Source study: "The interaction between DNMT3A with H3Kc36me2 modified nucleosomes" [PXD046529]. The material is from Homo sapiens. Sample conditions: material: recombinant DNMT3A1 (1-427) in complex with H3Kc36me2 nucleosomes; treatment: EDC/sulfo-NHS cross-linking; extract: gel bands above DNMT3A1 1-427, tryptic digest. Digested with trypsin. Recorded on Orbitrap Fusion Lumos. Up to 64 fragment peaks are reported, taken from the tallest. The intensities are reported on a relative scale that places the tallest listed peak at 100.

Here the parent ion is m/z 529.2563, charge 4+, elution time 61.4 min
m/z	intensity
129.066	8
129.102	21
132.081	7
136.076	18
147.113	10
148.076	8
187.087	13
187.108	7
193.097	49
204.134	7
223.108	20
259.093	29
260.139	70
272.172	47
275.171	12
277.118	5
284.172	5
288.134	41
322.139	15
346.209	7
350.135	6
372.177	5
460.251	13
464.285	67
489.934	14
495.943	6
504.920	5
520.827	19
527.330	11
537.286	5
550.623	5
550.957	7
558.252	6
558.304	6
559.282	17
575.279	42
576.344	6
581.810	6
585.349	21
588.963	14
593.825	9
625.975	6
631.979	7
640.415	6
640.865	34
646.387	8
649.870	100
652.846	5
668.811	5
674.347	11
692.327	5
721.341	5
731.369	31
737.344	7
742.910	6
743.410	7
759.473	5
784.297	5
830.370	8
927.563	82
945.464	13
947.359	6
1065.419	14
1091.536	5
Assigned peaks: y1 +K = 147.113 | y3 +GA = 275.171 | y4 +A = 346.209 | y5 +N = 460.251 | y6 +D = 575.279 | y7 +V = 674.347 | y8 +G = 731.369 | y10 +DV = 945.464 | y11++ +K = 537.286 | y12++ +I = 593.825 | b11++ = 692.327 | y1-H2O = 129.102 | y6-NH3 = 558.252 | Y immonium = 136.076
Putative peptide: YENGK(cm)YDIKDVGVDNAGAK [60%]; other [40%]